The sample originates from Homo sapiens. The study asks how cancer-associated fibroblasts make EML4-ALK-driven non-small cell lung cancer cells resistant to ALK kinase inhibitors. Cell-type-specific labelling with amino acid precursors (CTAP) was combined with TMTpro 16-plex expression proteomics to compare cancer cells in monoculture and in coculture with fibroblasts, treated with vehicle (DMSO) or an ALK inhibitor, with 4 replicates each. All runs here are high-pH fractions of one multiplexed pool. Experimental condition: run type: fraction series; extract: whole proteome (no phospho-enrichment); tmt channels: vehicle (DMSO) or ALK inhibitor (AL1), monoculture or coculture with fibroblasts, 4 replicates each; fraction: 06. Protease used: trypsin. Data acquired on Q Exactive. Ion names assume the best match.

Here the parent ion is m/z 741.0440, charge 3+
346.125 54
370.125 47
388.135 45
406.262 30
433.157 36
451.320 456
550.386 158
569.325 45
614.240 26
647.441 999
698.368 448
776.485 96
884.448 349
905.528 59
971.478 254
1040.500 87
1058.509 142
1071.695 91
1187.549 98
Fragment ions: 451.320 = y1, 550.386 = y2, 647.441 = y3, 776.485 = y4, 905.528 = y5, 406.262 = b1, 569.325 = b2, 698.368 = b3, 884.448 = b4, 971.478 = b5, 1058.509 = b6, 1187.549 = b7, 1040.500 = b6-H2O, 346.125 = internal SEE, 370.125 = internal EEE-H2O, 388.135 = internal EEE, 433.157 = internal SSEE
Possible identities:
1. (tmtpro)-TYEWSSEEEEPVK(tmtpro) (confidence 99%)
Chemical formula: C87[13C]14H151N17[15N]4O34; Theoretical neutral mass: 2220.1083 Da; Explained intensity: 97%; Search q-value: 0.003; From protein: Atlastin-1 (ATL1, Q8WXF7); Residues: 18-30; Protein's organism: Homo sapiens; Residues whose order the peaks leave open: none